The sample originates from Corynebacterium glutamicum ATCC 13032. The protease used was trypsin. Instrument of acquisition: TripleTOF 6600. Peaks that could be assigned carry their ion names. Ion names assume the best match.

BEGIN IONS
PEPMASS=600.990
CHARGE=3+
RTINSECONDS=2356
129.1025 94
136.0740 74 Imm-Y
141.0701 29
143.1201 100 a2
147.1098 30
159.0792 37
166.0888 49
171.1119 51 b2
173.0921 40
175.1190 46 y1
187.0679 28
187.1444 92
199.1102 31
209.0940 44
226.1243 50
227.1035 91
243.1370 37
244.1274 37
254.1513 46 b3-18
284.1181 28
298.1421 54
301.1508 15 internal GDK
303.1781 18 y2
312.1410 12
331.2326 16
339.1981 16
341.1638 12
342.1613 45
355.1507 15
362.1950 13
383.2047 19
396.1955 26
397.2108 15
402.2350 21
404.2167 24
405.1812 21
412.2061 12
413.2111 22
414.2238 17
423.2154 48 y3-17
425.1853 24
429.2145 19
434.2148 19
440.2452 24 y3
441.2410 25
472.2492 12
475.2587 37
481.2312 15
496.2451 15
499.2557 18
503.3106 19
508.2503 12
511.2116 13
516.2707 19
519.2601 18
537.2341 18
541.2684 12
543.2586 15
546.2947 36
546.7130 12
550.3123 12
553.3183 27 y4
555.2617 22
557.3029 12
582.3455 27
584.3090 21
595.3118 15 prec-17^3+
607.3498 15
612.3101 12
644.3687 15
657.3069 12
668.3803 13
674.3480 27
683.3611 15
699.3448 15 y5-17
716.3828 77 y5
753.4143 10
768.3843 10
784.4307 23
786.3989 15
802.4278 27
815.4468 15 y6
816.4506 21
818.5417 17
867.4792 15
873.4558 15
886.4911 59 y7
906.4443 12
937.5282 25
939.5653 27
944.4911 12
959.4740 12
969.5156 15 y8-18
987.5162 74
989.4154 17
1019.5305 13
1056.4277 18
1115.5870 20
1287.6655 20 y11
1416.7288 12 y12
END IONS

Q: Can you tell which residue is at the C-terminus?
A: Arginine (R)

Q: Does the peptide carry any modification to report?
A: No, none.

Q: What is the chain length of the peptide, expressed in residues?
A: A total of 16 residues.

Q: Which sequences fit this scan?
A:
  AVTLEGDKTAVYLHQR (0.99)